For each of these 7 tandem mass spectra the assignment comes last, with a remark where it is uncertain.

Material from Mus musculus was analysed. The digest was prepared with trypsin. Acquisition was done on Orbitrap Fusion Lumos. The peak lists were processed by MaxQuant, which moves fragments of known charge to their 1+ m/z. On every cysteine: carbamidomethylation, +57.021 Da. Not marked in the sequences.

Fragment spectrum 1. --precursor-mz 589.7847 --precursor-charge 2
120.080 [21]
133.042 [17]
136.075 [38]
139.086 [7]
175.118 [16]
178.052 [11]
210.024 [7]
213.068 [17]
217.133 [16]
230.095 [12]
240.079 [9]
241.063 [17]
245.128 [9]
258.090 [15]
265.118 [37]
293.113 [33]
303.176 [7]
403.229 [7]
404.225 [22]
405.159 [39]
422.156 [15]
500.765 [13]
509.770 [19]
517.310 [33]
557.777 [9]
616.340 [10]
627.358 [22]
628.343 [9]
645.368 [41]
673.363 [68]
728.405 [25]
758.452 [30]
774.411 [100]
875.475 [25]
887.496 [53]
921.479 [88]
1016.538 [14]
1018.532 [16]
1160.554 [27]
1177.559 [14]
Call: CPFTGNVS[Formyl]IR 0.85
Modified residues: formylation on S8
Peak labels: y1 (175.118) | y3 (403.229) | y5 (616.340) | y6 (673.363) | y7 (774.411) | y8 (921.479) | y9 (1018.532) | y9²⁺ (509.770) | b2 (258.090) | b3 (405.159) | y9-H2O²⁺ (500.765) | b2-H2O (240.079) | a1 (133.042) | a2 (230.095) | PF-CO internal (217.133) | PF internal (245.128) | immonium F (120.080)

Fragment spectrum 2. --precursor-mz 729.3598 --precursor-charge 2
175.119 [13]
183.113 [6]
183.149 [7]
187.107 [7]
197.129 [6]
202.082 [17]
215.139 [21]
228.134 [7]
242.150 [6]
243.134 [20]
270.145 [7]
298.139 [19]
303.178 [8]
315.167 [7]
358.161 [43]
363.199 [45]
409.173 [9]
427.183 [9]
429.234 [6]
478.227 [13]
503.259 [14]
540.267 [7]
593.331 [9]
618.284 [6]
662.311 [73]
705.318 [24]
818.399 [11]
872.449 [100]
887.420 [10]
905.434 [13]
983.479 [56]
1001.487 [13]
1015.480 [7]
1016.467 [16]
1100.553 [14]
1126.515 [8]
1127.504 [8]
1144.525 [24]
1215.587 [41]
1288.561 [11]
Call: IEDVT[Formyl]PIPSDSTR 0.90
Modified residues: formylation on T5
Peak labels: y1 (175.119) | y3 (363.199) | y4 (478.227) | y6 (662.311) | y8 (872.449) | y9 (1001.487) | y10 (1100.553) | y11 (1215.587) | b2 (243.134) | b3 (358.161) | y9-H2O (983.479) | a2 (215.139)

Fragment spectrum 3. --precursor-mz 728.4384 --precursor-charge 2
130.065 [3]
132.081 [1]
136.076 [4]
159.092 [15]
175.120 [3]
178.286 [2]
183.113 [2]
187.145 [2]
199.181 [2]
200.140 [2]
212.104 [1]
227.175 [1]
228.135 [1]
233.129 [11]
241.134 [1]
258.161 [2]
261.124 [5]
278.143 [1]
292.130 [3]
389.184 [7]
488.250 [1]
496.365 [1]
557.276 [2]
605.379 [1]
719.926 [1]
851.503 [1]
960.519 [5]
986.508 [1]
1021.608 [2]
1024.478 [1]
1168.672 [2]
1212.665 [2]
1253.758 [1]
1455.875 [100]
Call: LILRPEELGFLR 0.90
Modified residues: none
Peak labels: y1 (175.120) | y5 (605.379) | y8 (960.519) | b2 (227.175) | b4 (496.365) | b7 (851.503) | b9 (1021.608) | b10 (1168.672) | a2 (199.181) | precursor-NH3²⁺ (719.926) | precursor (1455.875)

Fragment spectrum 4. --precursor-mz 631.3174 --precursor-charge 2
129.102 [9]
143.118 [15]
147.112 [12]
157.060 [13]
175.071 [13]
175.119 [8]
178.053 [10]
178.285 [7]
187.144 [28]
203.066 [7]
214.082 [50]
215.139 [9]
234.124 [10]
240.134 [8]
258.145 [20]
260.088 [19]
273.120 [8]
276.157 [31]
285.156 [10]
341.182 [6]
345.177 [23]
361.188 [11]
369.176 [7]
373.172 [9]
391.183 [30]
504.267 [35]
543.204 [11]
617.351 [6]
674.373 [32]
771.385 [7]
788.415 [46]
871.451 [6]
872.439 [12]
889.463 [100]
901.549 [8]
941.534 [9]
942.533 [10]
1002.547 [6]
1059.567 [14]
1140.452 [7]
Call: S[Formyl]SGLTNGILDEK 0.40; or SS[Formyl]GLTNGILDEK 0.40
Peak labels, assuming the first: y1 (147.112) | y2 (276.157) | y3 (391.183) | y4 (504.267) | y5 (617.351) | y6 (674.373) | y7 (788.415) | y8 (889.463) | y9 (1002.547) | y10 (1059.567) | b2 (203.066) | b3 (260.088) | b4 (373.172) | b9 (871.451) | y1-H2O (129.102) | y2-H2O (258.145) | y7-NH3 (771.385) | y8-NH3 (872.439) | a2 (175.071) | a4 (345.177) | LT-CO internal (187.144) | LT internal (215.139) | TNG internal (273.120) | NGI internal (285.156)

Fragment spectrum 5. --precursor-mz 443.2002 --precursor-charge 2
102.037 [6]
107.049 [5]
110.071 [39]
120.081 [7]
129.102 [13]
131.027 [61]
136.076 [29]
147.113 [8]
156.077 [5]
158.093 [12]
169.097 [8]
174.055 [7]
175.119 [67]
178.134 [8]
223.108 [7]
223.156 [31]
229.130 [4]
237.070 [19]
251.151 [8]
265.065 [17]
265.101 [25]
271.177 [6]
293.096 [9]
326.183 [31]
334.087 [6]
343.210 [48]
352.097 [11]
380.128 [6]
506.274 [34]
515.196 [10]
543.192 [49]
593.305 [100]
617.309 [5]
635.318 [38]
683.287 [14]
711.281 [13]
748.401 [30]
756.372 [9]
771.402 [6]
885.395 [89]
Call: no peptide assigned

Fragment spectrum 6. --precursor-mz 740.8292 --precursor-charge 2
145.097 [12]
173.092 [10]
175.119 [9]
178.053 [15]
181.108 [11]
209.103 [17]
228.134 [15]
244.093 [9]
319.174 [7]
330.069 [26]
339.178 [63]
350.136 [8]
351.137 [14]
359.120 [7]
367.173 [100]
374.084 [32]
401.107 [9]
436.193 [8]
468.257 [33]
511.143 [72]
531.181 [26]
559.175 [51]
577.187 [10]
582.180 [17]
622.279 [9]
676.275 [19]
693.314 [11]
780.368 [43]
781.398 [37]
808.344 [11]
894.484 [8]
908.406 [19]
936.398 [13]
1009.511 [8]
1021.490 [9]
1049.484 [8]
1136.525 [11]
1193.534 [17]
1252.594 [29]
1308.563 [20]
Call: TADGSLQS[Formyl]ASSEGSR 0.85; or TADGS[Formyl]LQSASSEGSR 0.05
Modified residues: formylation on S8
Peak labels, assuming the first: y1 (175.119) | y3 (319.174) | y6 (622.279) | y7 (693.314) | y8 (808.344) | y9 (936.398) | y10 (1049.484) | y11 (1136.525) | y12 (1193.534) | y13 (1308.563) | b2 (173.092) | a2 (145.097)

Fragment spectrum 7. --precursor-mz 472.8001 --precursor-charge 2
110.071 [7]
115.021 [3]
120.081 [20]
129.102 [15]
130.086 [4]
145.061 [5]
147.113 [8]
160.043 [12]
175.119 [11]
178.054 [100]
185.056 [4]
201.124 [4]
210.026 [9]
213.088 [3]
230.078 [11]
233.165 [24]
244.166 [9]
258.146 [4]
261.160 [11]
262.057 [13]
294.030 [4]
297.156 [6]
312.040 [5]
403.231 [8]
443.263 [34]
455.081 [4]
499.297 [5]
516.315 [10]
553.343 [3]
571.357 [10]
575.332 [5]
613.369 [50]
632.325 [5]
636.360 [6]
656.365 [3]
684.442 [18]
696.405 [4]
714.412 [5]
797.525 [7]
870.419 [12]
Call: FLLKPAQK 0.99
Modified residues: none
Peak labels: y1 (147.113) | y4 (443.263) | y5 (571.357) | y6 (684.442) | y7 (797.525) | b2 (261.160) | y1-H2O (129.102) | y1-NH3 (130.086) | y2-NH3 (258.146) | a2 (233.165) | PAQ internal (297.156) | immonium F (120.081)